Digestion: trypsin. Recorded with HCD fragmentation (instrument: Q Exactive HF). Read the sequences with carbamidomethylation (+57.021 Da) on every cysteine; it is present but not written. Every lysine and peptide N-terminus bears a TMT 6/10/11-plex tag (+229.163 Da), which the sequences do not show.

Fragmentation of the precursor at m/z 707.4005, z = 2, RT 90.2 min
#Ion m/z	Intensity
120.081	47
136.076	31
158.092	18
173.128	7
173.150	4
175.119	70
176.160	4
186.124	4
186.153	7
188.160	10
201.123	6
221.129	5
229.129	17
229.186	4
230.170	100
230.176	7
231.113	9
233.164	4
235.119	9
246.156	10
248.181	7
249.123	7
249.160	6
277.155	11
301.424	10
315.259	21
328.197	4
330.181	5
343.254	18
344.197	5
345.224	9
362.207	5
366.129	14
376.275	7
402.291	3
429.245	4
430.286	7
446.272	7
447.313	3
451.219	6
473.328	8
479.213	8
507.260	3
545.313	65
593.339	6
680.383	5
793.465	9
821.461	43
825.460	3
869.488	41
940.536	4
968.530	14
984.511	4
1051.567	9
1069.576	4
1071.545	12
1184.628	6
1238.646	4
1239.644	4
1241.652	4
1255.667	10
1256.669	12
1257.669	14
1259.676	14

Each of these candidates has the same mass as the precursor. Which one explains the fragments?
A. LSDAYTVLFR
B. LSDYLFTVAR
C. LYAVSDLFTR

B, which is LSDYLFTVAR. The number of matched b and y ions is 7 for A, 14 for B and 3 for C.

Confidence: 99%
Peak identities: {"175.119": "y1+", "246.156": "y2+", "345.224": "y3+", "446.272": "y4+", "593.339": "y5+", "869.488": "y7+", "984.511": "y8+", "1071.545": "y9+", "343.254": "b1+", "430.286": "b2+", "545.313": "b3+", "821.461": "b5+", "968.530": "b6+", "1069.576": "b7+", "158.092": "y1-NH3+", "229.129": "y2-NH3+", "328.197": "y3-NH3+", "429.245": "y4-NH3+", "1051.567": "b7-H2O+", "315.259": "a1+", "402.291": "a2+", "793.465": "a5+", "940.536": "a6+", "173.128": "int. TV-CO", "201.123": "int. TV", "221.129": "int. FT-CO", "231.113": "int. FT-H2O", "249.123": "int. FT", "249.160": "int. YL-CO", "277.155": "int. YL", "344.197": "int. LFT-H2O", "362.207": "int. LFT", "366.129": "int. SDY", "479.213": "int. SDYL", "120.081": "Imm-F", "136.076": "Imm-Y", "230.170": "whole tag"}